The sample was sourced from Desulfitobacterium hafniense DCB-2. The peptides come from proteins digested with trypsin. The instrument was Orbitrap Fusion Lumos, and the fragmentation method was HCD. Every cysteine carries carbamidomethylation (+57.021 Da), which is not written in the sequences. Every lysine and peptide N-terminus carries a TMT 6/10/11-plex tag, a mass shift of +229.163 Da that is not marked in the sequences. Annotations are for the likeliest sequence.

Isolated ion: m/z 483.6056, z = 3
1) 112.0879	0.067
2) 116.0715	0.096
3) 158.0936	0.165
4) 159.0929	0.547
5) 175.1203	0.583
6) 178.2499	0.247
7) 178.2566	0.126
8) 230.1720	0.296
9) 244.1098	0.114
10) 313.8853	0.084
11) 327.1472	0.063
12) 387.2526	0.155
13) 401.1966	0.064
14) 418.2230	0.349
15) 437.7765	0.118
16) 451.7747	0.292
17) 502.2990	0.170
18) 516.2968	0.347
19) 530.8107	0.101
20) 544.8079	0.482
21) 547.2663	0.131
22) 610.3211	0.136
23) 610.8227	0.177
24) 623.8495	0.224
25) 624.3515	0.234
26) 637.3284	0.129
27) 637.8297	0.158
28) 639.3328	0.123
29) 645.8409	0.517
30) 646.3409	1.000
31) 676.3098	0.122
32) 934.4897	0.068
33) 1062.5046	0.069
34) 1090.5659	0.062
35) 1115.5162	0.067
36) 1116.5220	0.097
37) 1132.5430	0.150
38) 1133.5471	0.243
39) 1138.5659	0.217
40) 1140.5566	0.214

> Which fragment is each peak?
y1 (175.1203) | y3 (418.2230) | y4 (547.2663) | y5 (676.3098) | b3(2+) (387.2526) | b4(2+) (451.7747) | b5(2+) (516.2968) | b6(2+) (544.8079) | y1-17 (158.0936) | y3-17 (401.1966) | imm. R-17 (112.0879) | imm. W (159.0929) | whole tag (230.1720)

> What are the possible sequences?
GKEEEGWR
Confidence in the match: very strong